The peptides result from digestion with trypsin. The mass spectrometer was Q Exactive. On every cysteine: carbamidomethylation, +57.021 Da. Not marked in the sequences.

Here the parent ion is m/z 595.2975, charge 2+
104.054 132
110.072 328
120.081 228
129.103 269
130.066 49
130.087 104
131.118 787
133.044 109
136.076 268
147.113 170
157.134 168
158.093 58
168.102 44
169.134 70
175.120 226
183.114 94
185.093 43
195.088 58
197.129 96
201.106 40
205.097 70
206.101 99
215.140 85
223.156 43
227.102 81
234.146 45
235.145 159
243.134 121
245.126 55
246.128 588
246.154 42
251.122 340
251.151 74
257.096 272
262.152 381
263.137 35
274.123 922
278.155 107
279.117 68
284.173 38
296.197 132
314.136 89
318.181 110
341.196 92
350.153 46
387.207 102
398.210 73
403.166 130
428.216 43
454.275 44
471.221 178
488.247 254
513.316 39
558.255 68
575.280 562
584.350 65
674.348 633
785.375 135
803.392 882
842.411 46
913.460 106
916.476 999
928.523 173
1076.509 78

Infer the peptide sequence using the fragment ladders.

Precursor at m/z 595.2975 and 2+, hence neutral mass 1188.580 Da.

y series, C-terminal residue first, counted from water plus a proton (19.018):
y1 175.120: +156.102 = R
y2 262.152: +87.032 = S
y4 488.247: +226.095 = a gap that may be E + P (this step gives no order)
y5 575.280: +87.033 = S
y6 674.348: +99.068 = V
y7 803.392: +129.044 = E
y8 916.476: +113.084 = L/I
y9 1076.509: +160.033 = C(+57.02)
From the last y ion to the whole peptide (MH+): 113.08 = L/I

Beginning at a proton (1.007), read the b ions from the N-terminus:
b2 274.123: +273.116 = a gap that may be C(+57.02) + L/I, or S + W (this step gives no order)
b3 387.207: +113.084 = L/I

Together the steps give LCLEVS[gap 226.095]SR, with each open stretch written as its mass. L = Leu or Ile.

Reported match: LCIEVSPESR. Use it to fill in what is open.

226.095 = PE (calculated 226.095)
Calculated mass 1188.581 Da; observed 1188.580 Da.

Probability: 99%
Fragment ions:
916.476,y8+
274.123,b2+
803.392,y7+
674.348,y6+
246.128,a2+
575.280,y5+
262.152,y2+
488.247,y4+
175.120,y1+
471.221,y4-NH3+
785.375,y7-H2O+
403.166,CIE internal
243.134,IE internal
133.044,C(cam) immonium
387.207,b3+
314.136,SPE internal
215.140,IE-CO internal
227.102,PE internal
1076.509,y9+
558.255,y5-NH3+
158.093,y1-NH3+
245.126,y2-NH3+
185.093,SP internal